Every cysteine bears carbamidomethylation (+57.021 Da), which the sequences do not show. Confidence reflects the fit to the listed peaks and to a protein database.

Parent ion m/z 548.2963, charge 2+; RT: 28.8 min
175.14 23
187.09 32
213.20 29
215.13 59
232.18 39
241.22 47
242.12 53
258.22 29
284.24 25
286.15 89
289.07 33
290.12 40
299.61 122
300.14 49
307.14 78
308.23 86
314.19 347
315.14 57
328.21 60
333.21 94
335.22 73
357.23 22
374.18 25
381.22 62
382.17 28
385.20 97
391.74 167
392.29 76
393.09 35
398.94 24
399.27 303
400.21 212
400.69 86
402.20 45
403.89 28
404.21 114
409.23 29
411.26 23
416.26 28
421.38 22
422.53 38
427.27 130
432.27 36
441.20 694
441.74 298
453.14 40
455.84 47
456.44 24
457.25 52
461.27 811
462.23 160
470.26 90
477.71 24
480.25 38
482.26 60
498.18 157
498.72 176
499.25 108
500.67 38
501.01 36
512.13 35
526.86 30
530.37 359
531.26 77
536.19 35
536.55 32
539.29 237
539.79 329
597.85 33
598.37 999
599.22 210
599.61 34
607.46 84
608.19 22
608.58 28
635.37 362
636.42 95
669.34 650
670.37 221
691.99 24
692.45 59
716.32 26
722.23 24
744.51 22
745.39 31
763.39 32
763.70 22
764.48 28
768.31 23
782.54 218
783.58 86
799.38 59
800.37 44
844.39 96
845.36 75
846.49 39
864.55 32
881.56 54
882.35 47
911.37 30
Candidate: VDVLAHGATGR
Confidence in the match: 99%
Molecular formula: C46H78N16O15; Precursor error: -4.7 ppm; Share of listed intensity explained: 64%; Bond coverage: 10 of 10; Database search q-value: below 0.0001; Protein match: argininosuccinate synthase (AB1Y20_014531, A0AB34IC99); Species: Prymnesium parvum; Neutral mass: 1094.578 Da; Stretches of unproven order: none
Identified fragments: y1 = 175.14, a2 = 187.09, y2 = 232.18, a3 = 286.15, y6(2+) = 299.61, b3 = 314.19, y3 = 333.21, y8(2+) = 391.74, a4 = 399.27, y4 = 404.21, b4-H2O = 409.23, b4 = 427.27, y9(2+) = 441.20, y5 = 461.27, y5 isotope = 462.23, a5 = 470.26, b5-H2O = 480.25, b5 = 498.18, y10(2+) = 498.72, p-H2O(2+) = 539.79, y6 = 598.37, y6 isotope = 599.22, b6 = 635.37, b6 isotope = 636.42, y7 = 669.34, y7 isotope = 670.37, b7 = 692.45, b8-H2O = 745.39, b8 = 763.39, y8 = 782.54, y8 isotope = 783.58, y9 = 881.56

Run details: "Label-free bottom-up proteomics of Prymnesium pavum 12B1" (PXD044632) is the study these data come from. The sample was prepared from Prymnesium parvum. The sample: strain: 12B1; material: lyophilized cell pellet; extract: tryptic peptides (urea/SDS lysate). Enzyme: trypsin. Measured on Orbitrap Fusion (CID). MS2 resolution: low (0.5 m/z tolerance).